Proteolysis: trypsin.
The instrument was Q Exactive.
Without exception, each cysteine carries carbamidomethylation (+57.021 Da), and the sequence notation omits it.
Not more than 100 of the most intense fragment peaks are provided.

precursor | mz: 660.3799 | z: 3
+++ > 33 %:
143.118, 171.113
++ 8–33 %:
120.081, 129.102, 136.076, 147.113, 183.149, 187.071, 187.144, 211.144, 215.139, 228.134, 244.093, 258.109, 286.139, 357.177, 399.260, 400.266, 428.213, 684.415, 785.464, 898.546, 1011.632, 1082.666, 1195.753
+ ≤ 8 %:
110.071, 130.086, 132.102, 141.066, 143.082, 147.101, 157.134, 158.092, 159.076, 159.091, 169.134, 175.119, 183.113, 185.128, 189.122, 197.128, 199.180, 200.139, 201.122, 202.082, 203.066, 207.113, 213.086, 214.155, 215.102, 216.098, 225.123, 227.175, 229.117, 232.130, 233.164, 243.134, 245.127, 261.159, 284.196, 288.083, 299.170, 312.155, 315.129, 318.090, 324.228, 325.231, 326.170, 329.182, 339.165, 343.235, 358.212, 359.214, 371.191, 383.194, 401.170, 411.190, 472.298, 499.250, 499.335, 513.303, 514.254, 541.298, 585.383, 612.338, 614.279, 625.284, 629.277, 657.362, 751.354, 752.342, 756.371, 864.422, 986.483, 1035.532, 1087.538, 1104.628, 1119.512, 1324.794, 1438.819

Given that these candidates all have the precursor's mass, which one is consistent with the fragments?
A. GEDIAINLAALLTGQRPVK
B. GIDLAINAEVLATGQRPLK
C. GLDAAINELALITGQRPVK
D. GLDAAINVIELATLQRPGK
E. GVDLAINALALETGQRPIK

GLDAAINELALITGQRPVK, listed as C. b and y ion matches: 9 for A, 4 for B, 15 for C, 8 for D and 1 for E.

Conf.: confident
Fragment ions: a(2) at 143.118 | b(2) at 171.113 | b(3) at 286.139 | y(7) at 785.464 | b(4) at 357.177 | y(8) at 898.546 | DAA internal at 258.109 | b(5) at 428.213 | y(9) at 1011.632 | y(10) at 1082.666 | DA internal at 187.071 | NE internal at 244.093 | y(6) at 684.415 | ALIT internal at 399.260 | IT internal at 215.139 | IT-CO internal at 187.144 | y(1)-H2O at 129.102 | y(1) at 147.113 | IN internal at 228.134 | y(11) at 1195.753 | LD internal at 229.117 | b(6) at 541.298 | TG internal at 159.076 | PV-CO internal at 169.134 | AI-CO internal at 157.134 | EL internal at 243.134 | y(1)-NH3 at 130.086 | a(4) at 329.182 | PV internal at 197.128 | AIN internal at 299.170 | LI-CO internal at 199.180 | LD-CO internal at 201.122 | AI internal at 185.128 | y(12) at 1324.794 | y(3) at 343.235 | b(4)-H2O at 339.165 | LI internal at 227.175 | y(4) at 499.335 | NE-CO internal at 216.098 | LDAA internal at 371.191 | a(6) at 513.303 | IN-CO internal at 200.139 | TG-H2O internal at 141.066 | EL-H2O internal at 225.123 | AA internal at 143.082